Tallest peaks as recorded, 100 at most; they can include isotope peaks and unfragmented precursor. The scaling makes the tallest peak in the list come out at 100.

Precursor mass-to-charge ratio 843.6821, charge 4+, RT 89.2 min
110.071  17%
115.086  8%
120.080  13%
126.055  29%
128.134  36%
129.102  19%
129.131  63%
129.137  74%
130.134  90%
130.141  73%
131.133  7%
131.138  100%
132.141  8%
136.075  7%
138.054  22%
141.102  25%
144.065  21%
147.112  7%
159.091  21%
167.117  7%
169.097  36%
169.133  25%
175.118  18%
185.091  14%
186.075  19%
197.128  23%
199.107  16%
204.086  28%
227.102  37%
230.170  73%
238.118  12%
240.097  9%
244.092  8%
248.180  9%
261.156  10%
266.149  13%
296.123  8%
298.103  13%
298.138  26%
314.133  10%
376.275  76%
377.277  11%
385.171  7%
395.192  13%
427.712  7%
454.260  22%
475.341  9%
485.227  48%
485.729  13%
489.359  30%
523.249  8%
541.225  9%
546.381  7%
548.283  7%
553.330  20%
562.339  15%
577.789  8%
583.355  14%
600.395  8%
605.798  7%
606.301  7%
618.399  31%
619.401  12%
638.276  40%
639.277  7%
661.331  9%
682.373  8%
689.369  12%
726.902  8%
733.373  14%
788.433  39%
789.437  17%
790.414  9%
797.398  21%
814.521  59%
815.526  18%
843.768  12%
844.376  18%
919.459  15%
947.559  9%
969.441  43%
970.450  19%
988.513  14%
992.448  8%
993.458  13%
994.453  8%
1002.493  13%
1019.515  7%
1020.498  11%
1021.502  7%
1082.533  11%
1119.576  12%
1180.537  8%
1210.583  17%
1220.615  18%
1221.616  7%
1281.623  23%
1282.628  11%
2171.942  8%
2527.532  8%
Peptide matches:
#1 [TMT6plex]-SHVEDGDIAGAPASSPEAPPAEQDPVQ[Deamidated]LK[TMT6plex] | near certain
Modifications: a TMT 6/10/11-plex tag on the N-terminus, deamidation on Q27 and a TMT 6/10/11-plex tag on K29
Elemental formula: C140[13C]8H233N35[15N]2O52
Precursor error: +1.7 ppm
Bonds covered: 13 of 28
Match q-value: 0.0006
Protein's organism: Homo sapiens
Measured neutral mass: 3370.699 Da
Identified fragments: 131.138 reporter ion | 130.134 reporter ion | 376.275 y1 | 129.137 reporter ion | 130.141 reporter ion | 230.170 cleaved tag | 129.131 reporter ion | 814.521 y5 | 485.227 b7^2 | 969.441 b7 | 638.276 int PPAEQD | 128.134 reporter ion | 618.399 y3 | 489.359 y2 | 298.138 int PEA | 1281.623 b11 | 454.260 b2 | 797.398 b5 | 553.330 b3 | 970.450 b7 M+1 | 815.526 y5 M+1 | 110.071 imm(H) | 1210.583 b10 | 988.513 y17-H2O^2 | 485.729 b7^2 M+1 | 266.149 int APP | 395.192 int PEAP | 619.401 y3 M+1 | 377.277 y1 M+1 | 1282.628 b11 M+1 | 1082.533 b8 | 314.133 int SPE | 541.225 int PAEQD | 600.395 y3-H2O | 523.249 int PPAEQ | 132.141 reporter ion M+1 | 682.373 b4 | 296.123 int SPE-H2O | 639.277 int PPAEQD M+1 | 427.712 b6^2 | 605.798 b10^2 | 131.133 reporter ion | 385.171 int SPEA | 606.301 b10^2 M+1

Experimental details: The sample originates from Homo sapiens. Sample conditions: strain: KKU-100; material: biliary tract cancer cells; extract: whole proteome. Proteins were digested with trypsin. Acquired on Q Exactive.